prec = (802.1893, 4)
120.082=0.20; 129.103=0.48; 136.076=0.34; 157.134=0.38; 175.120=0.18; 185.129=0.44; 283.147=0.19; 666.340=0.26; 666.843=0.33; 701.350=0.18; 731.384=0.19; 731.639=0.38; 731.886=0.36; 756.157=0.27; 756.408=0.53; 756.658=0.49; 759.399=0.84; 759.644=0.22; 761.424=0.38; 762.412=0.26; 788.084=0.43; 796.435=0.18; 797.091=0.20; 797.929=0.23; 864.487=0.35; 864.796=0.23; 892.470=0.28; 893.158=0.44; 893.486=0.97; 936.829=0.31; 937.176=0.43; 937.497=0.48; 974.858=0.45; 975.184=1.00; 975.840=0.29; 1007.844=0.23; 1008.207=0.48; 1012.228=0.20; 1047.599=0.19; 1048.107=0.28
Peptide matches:
  ALVNMSGFKAGGLRLPLVDATEGEREYLAK - possible, 60%
Peak annotations: 120.082 is immonium F; 129.103 is y1-H2O; 136.076 is immonium Y; 157.134 is a2; 185.129 is b2; 731.384 is y27 4+; 731.639 is y27 4+ 13C; 731.886 is y27 4+ 13C2; 761.424 is y6-H2O; 762.412 is y6-NH3; 797.929 is p-NH3 4+; 893.158 is y25 3+; 893.486 is y16-H2O 2+; 936.829 is y26 3+; 974.858 is y27 3+; 1047.599 is b21-H2O 2+; 1048.107 is b21-H2O 2+ 13C

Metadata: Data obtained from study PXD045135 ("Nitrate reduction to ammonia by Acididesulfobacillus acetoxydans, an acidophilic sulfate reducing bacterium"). The biological material was derived from Acididesulfobacillus acetoxydans. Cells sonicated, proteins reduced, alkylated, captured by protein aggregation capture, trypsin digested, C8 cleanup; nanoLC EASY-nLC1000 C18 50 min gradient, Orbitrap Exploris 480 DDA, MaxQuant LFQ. Conditions of this sample: strain: DSM 29876; material: cells; medium: anoxic basal medium with glycerol and yeast extract; time: mid-exponential phase; treatment: sulfate as electron acceptor (20 mM sulfate). Protease used: trypsin. Tandem mass spectra were obtained on Orbitrap Exploris 480 by means of HCD fragmentation.